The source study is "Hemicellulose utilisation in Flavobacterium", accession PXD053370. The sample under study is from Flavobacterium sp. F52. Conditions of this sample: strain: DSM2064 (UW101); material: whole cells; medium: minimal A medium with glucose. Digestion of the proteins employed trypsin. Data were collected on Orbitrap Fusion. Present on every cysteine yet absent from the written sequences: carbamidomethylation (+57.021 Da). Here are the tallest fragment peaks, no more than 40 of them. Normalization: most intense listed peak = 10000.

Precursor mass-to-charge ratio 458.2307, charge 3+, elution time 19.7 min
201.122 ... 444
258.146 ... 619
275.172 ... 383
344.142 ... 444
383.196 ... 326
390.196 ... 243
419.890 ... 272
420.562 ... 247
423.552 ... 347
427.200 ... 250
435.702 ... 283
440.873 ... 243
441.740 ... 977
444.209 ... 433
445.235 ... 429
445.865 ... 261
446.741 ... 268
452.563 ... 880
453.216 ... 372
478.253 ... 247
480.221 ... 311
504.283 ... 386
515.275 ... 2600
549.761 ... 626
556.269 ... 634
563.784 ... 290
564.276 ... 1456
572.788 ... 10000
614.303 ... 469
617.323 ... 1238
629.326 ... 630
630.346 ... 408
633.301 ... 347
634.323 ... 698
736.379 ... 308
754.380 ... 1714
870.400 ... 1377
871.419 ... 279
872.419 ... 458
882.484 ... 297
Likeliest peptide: DLDFKHNLDQK [confident, 99%]
Molecular formula: C60H93N17O20
Mass error: -5.8 ppm
Explained intensity: 74%
Backbone bonds with an ion: 9 of 10
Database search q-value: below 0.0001
Observed mass: 1371.670 Da
Residues the ladder does not order: Q10-K11
Peak annotations: {"y2": 275.172, "y3": 390.196, "y5": 617.323, "y6": 754.380, "y7": 882.484, "y7 2+": 441.740, "y8 2+": 515.275, "y9 2+": 572.788, "y10 2+": 629.326, "y10 3+": 419.890, "b3": 344.142, "b7": 870.400, "b7 2+": 435.702, "b9 2+": 549.761, "y2-NH3": 258.146, "y6-H2O": 736.379, "y9-H2O 2+": 563.784, "y9-NH3 2+": 564.276, "a2": 201.122}